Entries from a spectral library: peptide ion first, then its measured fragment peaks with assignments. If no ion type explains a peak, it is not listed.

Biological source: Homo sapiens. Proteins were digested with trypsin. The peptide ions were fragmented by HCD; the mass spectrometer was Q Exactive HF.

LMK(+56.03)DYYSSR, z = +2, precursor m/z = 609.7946
* 86.097: 999 imm. L/I
* 974.460: 600 y7
* 790.338: 576 y6
* 175.120: 474 y1
* 217.138: 383 a2
* 675.312: 335 y5
* 512.246: 148 y4
* 956.461: 135 y7-H2O
* 1105.504: 111 y8
* 349.183: 102 y3
* 136.076: 100 imm. Y
* 487.735: 94 y7++
* 104.054: 85 imm. M
* 429.251: 77 b3
* 553.261: 67 y8++
* 245.132: 65 b2
* 463.222: 53 internal K(+56.03)DY
* 262.155: 46 y2
* 431.196: 32 internal MK(+56.03)D
Conf.: 90%

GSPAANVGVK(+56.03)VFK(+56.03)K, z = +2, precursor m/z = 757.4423
* 917.586: 999 y7
* 478.304: 406 y3
* 1130.699: 292 y9
* 761.492: 273 y5
* 1201.736: 271 y10
* 354.178: 270 internal PAAN
* 331.236: 270 y2
* 240.135: 268 internal PAA
* 1016.659: 262 y8
* 129.103: 258 y1-H2O
* 685.416: 237 y12++
* 577.376: 228 y4
* 313.151: 179 b4
* 481.205: 155 b6-NH3
* 453.249: 147 internal PAANV
* 341.222: 141 internal GVK(+56.03)
* 224.104: 131 b3-H2O
* 860.561: 128 y6
* 147.113: 121 y1
* 580.280: 121 b7-NH3
* 384.188: 111 b5
* 366.180: 109 b5-H2O
* 597.302: 100 b7
* 1272.767: 90 y11
* 440.290: 85 internal VGVK(+56.03)
* 242.115: 83 b3
* 285.157: 82 a4
* 676.909: 65 y12-NH3++
* 431.270: 62 internal K(+56.03)VF
* 120.082: 60 imm. F
* 130.087: 60 y1-NH3
* 145.062: 59 b2
* 356.195: 55 a5
* 498.232: 50 b6
* 238.120: 49 internal SPA-H2O
* 256.131: 47 internal SPA
Conf.: 90%

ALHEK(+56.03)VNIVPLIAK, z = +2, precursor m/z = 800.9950
* 541.372: 999 y5
* 1060.618: 701 b9
* 129.103: 658 y1-H2O
* 961.549: 620 b8
* 218.150: 491 y2
* 157.134: 427 a2
* 635.352: 371 b5
* 708.933: 342 y12++
* 147.113: 335 y1
* 322.187: 307 b3
* 331.235: 272 y3
* 201.123: 265 y2-NH3
* 734.421: 259 b6
* 1279.787: 197 y11
* 481.274: 197 b8++
* 451.229: 189 b4
* 130.087: 177 y1-NH3
* 185.129: 155 b2
Conf.: 90%